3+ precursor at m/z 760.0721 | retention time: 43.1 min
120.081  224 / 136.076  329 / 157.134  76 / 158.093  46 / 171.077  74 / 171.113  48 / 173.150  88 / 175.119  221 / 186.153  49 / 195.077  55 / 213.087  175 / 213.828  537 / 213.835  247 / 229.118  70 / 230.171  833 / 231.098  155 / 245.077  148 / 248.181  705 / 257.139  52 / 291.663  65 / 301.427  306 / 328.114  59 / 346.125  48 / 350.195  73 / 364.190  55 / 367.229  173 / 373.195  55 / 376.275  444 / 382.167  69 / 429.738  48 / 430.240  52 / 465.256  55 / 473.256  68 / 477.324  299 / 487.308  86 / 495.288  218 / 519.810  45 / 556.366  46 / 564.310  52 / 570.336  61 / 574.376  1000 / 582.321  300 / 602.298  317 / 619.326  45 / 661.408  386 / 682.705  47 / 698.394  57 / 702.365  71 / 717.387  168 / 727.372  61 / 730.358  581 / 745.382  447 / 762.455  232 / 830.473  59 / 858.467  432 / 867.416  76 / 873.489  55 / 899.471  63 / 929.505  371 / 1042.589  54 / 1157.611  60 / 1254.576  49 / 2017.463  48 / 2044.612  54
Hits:
1) [+229.1629]-HQSYLALDETETSPTK[+229.1629] (99%)
Elemental formula: C94[13C]8H162N22[15N]2O34
Precursor mass error: +2.2 ppm
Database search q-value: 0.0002
Protein match: 480-kDa ankyrinG (Ank3, W6PPR4)
Position in protein: 3018-3033
Taxon: Mus musculus
Neutral mass: 2277.194 Da
Order taken from the database: E9-E11
Peak labels: 136.076 is immonium Y, 213.087 is internal-ET-H2O, 229.118 is internal-LD, 230.171 is cleaved tag, 231.098 is internal-ET, 245.077 is internal-DE, 291.663 is b3^2, 328.114 is internal-DET-H2O, 346.125 is internal-DET, 364.190 is b4-H2O^2, 367.229 is b1, 373.195 is b4^2, 376.275 is y1, 429.738 is b5^2, 430.240 is b5^2 isotope, 465.256 is b6^2, 477.324 is y2, 495.288 is b2, 556.366 is y3-H2O, 564.310 is b3-H2O, 574.376 is y3, 582.321 is b3, 661.408 is y4, 702.365 is y11-NH3^2, 717.387 is a4, 727.372 is b4-H2O, 745.382 is b4, 762.455 is y5, 830.473 is a5, 858.467 is b5, 873.489 is y6-H2O, 929.505 is b6, 1042.589 is b7, 1157.611 is b8

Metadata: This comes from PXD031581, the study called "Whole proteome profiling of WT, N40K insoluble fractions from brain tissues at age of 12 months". Sample organism: Mus musculus. Protease: trypsin. Measured on Q Exactive HF (HCD).